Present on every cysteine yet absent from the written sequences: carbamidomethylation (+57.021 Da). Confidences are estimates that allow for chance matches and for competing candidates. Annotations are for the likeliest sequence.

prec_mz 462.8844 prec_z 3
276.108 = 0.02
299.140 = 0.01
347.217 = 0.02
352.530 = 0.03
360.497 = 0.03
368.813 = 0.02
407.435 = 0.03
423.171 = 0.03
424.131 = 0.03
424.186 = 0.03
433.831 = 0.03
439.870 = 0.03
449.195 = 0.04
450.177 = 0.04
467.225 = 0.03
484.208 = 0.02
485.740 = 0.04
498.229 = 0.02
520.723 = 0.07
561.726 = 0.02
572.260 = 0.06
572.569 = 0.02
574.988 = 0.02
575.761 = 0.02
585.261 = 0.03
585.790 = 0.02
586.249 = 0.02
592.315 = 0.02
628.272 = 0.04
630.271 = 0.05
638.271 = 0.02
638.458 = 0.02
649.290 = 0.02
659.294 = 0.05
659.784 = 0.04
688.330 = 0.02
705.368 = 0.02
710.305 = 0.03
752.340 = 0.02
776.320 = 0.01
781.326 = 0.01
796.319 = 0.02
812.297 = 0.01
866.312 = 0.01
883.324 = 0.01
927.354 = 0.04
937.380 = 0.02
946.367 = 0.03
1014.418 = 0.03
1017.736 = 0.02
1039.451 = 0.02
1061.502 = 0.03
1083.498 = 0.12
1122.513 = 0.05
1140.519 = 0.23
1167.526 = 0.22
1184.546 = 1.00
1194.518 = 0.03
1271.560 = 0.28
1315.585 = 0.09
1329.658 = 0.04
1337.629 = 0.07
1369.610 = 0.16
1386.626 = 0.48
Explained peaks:
1083.50,y9
1184.55,y10 +T
1315.59,y11 +M
796.32,b7
927.35,b8 +M
688.33,y6-17
1167.53,y10-17
649.29,y11-18^2
1386.63,precursor
Candidate: AMTDLQNMLEAK with a sodium ion in place of a proton (+21.982 Da) (unlocalised)
Reliability: good, 90%
Runners-up: -
Source protein: Golgin subfamily A member 3 (GOLGA3, Q08378); Residues: 483-494; Measured neutral mass: 1385.631 Da

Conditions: The sample is from Homo sapiens. Sample conditions: strain: Caco-2; material: cells. Cleaved with trypsin. Which instrument? Q Exactive. Note that fragments of known charge are reported as if singly charged.